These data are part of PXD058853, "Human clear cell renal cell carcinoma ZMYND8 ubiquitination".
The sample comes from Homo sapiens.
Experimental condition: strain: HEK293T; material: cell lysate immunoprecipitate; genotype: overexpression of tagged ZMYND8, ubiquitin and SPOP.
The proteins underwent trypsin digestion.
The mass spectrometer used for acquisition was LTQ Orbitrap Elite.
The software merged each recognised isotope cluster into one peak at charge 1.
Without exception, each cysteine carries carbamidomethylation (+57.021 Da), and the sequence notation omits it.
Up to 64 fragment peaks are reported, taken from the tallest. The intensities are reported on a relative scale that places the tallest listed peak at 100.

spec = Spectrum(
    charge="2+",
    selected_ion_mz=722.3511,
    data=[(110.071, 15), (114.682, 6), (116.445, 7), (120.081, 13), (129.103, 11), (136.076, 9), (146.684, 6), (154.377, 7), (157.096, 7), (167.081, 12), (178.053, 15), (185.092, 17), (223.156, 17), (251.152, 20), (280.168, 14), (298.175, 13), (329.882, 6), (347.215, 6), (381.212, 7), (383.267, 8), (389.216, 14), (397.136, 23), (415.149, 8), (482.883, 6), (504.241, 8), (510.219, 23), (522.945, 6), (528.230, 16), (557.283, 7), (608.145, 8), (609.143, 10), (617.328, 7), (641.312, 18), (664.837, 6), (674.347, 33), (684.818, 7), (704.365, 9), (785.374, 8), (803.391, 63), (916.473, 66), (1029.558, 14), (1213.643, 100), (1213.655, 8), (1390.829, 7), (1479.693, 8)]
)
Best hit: DDPSLIEGLDNQK
Confidence: 99%
Molecular formula: C60H98N16O25
Calculated monoisotopic mass: 1442.6889 Da
Mass error: -0.9 ppm
Explained intensity: 69%
Residues whose order the peaks leave open: P3-S4, N11-K13
Peak labels: 129.103: y1-H2O | 157.096: internal-PS-CO | 167.081: internal-PS-H2O | 185.092: internal-PS | 280.168: internal-PSL-H2O | 298.175: internal-PSL | 389.216: y3 | 397.136: b4-H2O | 415.149: b4 | 504.241: y4 | 510.219: b5-H2O | 528.230: b5 | 617.328: y5 | 641.312: b6 | 664.837: y12++ | 674.347: y6 | 785.374: y7-H2O | 803.391: y7 | 916.473: y8 | 1029.558: y9 | 1213.643: y11